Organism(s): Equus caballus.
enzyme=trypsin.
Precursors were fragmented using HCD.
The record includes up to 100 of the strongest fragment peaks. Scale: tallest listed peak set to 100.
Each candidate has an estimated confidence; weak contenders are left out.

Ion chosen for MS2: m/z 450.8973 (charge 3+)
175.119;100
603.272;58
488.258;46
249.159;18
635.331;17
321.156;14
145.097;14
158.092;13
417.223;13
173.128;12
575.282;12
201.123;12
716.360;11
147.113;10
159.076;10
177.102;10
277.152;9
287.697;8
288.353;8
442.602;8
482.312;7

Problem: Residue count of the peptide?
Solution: 11 residues long.

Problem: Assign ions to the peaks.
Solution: 175.119 [y1] | 603.272 [b5] | 488.258 [y4] | 635.331 [y5] | 158.092 [y1-NH3] | 417.223 [y3] | 575.282 [a5] | 716.360 [b6]

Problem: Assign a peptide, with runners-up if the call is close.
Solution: TSREEIFAQNR
Confidence: 99%

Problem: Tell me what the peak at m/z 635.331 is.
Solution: m/z 635.331 represents y5, namely the last 5 residues (FAQNR), charge 1+.

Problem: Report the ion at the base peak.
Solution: m/z 175.119 is assigned as y1, that is, the last residue (R), charge 1+.

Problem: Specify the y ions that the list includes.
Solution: y1, y3, y4 and y5.